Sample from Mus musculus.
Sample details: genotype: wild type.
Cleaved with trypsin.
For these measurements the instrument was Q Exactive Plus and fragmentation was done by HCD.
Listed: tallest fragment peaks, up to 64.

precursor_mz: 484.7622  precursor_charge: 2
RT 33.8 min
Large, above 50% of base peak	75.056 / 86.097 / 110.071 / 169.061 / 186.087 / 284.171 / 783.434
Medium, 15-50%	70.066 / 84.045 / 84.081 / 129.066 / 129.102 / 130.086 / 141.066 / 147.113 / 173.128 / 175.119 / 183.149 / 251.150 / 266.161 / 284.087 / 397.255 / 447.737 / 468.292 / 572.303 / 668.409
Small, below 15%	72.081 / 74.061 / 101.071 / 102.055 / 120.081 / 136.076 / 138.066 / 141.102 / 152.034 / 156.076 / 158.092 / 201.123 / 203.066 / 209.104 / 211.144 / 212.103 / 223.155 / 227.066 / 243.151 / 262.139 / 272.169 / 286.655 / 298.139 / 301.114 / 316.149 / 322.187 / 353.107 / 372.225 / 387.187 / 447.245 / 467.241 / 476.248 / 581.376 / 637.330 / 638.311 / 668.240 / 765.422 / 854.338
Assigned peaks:
| m/z | ion |
|---|---|
| 147.113 | y1 |
| 284.171 | y2 |
| 397.255 | y3 |
| 468.292 | y4 |
| 581.376 | y5 |
| 668.409 | y6 |
| 783.434 | y7 |
| 186.087 | b2 |
| 301.114 | b3 |
| 129.102 | y1-H2O |
| 130.086 | y1-NH3 |
| 266.161 | y2-H2O |
| 765.422 | y7-H2O |
| 447.245 | y8-H2O++ |
| 447.737 | y8-NH3++ |
| 169.061 | b2-NH3 |
| 284.087 | b3-NH3 |
| 158.092 | a2 |
| 476.248 | parent-NH3++ |
| 173.128 | int SL-CO |
| 201.123 | int SL |
| 203.066 | int N(+0.98)S |
| 223.155 | int LH-CO |
| 251.150 | int LH |
| 298.139 | int N(+0.98)SL-H2O |
| 316.149 | int N(+0.98)SL |
| 322.187 | int ALH |
| 387.187 | int N(+0.98)SLA |
| 84.045 | immonium Q-NH3 |
| 84.081 | immonium K-NH3 |
| 86.097 | immonium L/I |
| 101.071 | immonium Q |
| 110.071 | immonium H |
Call: GQN(+0.98)SLALHK (secure, 99%)
Modifications: deamidation on N3; Chemical formula: C41H69N13O14; Calculated monoisotopic mass: 967.5087 Da; Intensity explained: 67%; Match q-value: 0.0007; From protein: Ras-related protein Ral-A (Rala, P63321); Protein positions: 8-16; Precursor neutral mass: 967.510 Da; Stretches of unproven order: G1-Q2